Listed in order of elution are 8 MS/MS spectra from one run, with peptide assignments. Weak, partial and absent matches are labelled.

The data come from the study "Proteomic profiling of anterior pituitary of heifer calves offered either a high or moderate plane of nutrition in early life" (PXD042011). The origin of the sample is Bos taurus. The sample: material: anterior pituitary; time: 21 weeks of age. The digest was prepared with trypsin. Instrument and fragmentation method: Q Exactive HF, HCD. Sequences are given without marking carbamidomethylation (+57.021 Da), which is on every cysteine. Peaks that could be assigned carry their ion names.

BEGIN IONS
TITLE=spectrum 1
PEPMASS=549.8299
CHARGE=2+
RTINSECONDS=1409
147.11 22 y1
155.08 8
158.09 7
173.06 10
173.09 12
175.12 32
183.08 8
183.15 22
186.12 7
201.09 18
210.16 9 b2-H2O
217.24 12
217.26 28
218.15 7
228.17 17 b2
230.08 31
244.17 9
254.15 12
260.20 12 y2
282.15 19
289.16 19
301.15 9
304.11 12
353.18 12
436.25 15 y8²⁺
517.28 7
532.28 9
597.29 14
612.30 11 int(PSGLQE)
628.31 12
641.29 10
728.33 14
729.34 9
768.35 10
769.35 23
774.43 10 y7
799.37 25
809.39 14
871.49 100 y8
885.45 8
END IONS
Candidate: KVPSGLQELK 0.90
Theoretical neutral mass: 1097.6445 Da
Error: +0.7 ppm
Explained intensity: 31%
Source protein: Asporin (ASPN, Q3ZBN5)
Protein positions: 293-302
Measured neutral mass: 1097.645 Da

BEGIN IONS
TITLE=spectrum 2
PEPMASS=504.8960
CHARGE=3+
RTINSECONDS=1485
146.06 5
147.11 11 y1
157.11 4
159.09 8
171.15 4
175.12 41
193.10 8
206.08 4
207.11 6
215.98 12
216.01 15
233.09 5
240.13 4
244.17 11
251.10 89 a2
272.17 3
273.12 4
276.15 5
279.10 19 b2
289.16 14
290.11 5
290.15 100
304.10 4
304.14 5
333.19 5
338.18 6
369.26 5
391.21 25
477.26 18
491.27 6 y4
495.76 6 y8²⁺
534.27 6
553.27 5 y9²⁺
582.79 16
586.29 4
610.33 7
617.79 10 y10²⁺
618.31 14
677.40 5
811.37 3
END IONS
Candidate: DYEDLRDDMRGK 0.90
Theoretical neutral mass: 1511.6675 Da
Error: -0.8 ppm
Explained intensity: 28%
Source protein: Laminin subunit gamma-1 (LAMC1, F1MD77)
Protein positions: 1305-1316
Measured neutral mass: 1511.666 Da

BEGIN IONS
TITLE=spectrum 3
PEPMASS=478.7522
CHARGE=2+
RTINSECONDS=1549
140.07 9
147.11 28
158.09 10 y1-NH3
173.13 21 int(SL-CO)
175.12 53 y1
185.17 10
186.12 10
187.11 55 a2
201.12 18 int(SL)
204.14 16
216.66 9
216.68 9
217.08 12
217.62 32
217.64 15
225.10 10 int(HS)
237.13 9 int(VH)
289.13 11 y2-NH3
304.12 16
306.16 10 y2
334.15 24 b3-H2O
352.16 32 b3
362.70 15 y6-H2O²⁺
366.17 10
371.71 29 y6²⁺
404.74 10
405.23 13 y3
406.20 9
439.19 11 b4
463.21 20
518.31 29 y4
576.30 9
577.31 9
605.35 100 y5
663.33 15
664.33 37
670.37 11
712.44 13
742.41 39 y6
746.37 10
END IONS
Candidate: DVHSLVMR 0.99
Theoretical neutral mass: 955.4909 Da
Error: -1.1 ppm
Explained intensity: 61%
Source protein: SPRY domain-containing protein 7 (SPRYD7, Q2T9X3)
Protein positions: 96-103
Measured neutral mass: 955.490 Da

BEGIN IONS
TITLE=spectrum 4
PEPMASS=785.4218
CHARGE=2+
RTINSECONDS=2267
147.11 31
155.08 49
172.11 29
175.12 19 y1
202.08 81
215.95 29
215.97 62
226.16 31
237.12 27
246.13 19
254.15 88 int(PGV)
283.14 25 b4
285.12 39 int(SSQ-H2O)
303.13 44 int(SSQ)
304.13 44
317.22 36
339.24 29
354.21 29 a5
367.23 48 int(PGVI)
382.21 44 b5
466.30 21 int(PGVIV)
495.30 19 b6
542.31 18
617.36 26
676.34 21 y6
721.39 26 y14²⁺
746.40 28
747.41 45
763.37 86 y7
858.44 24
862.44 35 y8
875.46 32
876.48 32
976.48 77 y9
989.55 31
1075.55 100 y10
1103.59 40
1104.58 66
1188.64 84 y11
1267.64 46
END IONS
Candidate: GAPGVIVNVSSQASQR 0.99
Theoretical neutral mass: 1568.8271 Da
Error: +1.3 ppm
Explained intensity: 49%
Source protein: L-xylulose reductase (DCXR, Q1JP75)
Protein positions: 126-141
Measured neutral mass: 1568.829 Da

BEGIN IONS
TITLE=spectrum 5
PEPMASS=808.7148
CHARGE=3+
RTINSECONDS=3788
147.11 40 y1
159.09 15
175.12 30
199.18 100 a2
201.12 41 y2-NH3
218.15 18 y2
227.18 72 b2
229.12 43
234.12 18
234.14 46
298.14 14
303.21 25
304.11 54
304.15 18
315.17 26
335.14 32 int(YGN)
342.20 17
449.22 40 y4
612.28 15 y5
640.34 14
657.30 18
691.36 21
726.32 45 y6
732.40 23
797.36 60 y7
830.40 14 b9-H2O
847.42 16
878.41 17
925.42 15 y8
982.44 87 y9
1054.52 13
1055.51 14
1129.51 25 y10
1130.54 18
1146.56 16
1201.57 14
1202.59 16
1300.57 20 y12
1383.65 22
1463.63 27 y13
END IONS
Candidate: IIMTSSASGIYGNFGQANYCAAK 0.99
Theoretical neutral mass: 2423.1250 Da
Error: -1.0 ppm
Explained intensity: 55%
Source protein: Peroxisomal multifunctional enzyme type 2 (HSD17B4, A0AAA9TEQ9)
Protein positions: 146-168
Measured neutral mass: 2423.123 Da

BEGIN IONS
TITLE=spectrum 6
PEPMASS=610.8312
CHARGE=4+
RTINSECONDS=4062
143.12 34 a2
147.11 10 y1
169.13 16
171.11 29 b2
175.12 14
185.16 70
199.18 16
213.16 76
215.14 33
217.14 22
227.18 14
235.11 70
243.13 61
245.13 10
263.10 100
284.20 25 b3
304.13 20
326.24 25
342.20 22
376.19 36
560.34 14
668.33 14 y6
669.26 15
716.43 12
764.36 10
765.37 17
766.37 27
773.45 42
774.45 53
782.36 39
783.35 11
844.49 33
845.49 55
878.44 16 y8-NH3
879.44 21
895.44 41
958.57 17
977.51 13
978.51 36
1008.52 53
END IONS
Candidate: VALMLGIGTEGPHVGLVQASEHPK 0.60 / something else 0.40
Measured neutral mass: 2439.296 Da
Probably co-isolated: DFLAGGVAAAISK, 2+, precursor 610.34. Ions: b2 263.10, b3 376.19, y6 560.34, y8 716.43, y9 773.45, y10 844.49

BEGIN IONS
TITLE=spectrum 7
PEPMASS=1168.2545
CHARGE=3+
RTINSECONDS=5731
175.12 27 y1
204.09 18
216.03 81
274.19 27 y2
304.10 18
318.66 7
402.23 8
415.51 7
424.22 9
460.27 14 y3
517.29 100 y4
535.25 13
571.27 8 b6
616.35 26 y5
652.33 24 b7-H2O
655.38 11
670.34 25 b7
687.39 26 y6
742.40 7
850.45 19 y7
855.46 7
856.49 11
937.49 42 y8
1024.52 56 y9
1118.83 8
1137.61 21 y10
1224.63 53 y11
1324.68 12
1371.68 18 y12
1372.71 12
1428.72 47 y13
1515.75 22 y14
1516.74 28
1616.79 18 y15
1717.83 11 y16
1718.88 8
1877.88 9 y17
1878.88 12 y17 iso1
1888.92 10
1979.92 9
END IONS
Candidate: ESGPSLVKPSQTLSLTCTTSGFSLSSYAVGWVR 0.99
Theoretical neutral mass: 3501.7450 Da
Error: -0.9 ppm
Explained intensity: 68%
Source protein: Ig heavy chain variable region (A0A6B9SC93)
Protein positions: 6-38
Measured neutral mass: 3501.742 Da

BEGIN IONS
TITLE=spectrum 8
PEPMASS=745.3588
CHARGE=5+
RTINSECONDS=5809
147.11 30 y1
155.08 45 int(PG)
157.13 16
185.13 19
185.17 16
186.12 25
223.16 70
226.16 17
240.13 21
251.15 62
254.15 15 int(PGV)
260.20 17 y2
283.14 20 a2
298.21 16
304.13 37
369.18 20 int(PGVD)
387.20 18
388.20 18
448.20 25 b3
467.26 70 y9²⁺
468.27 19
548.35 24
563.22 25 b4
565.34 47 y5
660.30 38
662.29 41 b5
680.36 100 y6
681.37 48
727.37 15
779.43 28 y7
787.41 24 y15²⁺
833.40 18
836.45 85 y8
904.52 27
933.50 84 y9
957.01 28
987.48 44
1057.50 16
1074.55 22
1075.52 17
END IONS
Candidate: YFHDVPFEAHFASELPDFHVVSSMPGVDGFTLK 0.90
Theoretical neutral mass: 3721.7552 Da
Error: +0.7 ppm
Explained intensity: 51%
Source protein: Fraser extracellular matrix complex subunit 1 (FRAS1, F1N740)
Protein positions: 3775-3807
Measured neutral mass: 3721.758 Da